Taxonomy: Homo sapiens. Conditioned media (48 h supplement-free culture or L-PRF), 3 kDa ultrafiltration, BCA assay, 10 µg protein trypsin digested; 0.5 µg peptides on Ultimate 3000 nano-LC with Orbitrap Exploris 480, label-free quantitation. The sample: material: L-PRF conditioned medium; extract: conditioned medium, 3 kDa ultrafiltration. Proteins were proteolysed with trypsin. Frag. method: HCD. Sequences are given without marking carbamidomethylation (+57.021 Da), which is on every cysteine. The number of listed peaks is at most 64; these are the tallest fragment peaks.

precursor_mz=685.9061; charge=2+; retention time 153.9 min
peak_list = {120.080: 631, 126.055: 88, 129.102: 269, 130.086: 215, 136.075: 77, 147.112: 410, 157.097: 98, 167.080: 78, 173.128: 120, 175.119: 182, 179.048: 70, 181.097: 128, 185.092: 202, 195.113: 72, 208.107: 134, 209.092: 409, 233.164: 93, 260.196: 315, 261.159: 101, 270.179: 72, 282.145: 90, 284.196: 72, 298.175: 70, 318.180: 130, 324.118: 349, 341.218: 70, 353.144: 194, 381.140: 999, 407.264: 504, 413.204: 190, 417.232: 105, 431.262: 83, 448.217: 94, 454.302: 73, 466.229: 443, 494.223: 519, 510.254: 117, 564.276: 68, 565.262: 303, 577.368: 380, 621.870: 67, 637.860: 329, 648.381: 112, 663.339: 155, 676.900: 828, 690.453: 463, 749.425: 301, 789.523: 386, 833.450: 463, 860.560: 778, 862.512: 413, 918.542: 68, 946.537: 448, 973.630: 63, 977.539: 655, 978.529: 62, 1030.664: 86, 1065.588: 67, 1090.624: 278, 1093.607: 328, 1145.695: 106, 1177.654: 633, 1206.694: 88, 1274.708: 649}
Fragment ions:
imm F	120.080
y1-H2O	129.102
y1-NH3	130.086
y1	147.112
b2-H2O	208.107
b2-NH3	209.092
IF-CO internal	233.164
y2	260.196
IF internal	261.159
VLG internal	270.179
LAV internal	284.196
GIF internal	318.180
b3-NH3	324.118
GLAV internal	341.218
b4-NH3	381.140
y3	407.264
LGIF internal	431.262
b5-NH3	494.223
b6-H2O	564.276
b6-NH3	565.262
y5	577.368
y12++	621.870
b7-H2O	663.339
p-H2O++	676.900
y6	690.453
y7	789.523
b9-H2O	833.450
y8	860.560
b10-H2O	946.537
y9	973.630
y10	1030.664
b11-H2O	1093.607
y11	1145.695
b12-H2O	1206.694
Candidates:
1) QPDGLAVLGIFLK (99%)
Chemical formula: C65H107N15O17
Theoretical neutral mass: 1369.7969 Da
Error: +0.5 ppm
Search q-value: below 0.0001
Taxon: Homo sapiens
Termini: one end was not made by the enzyme
Order not fixed by the main ion series: G9-I10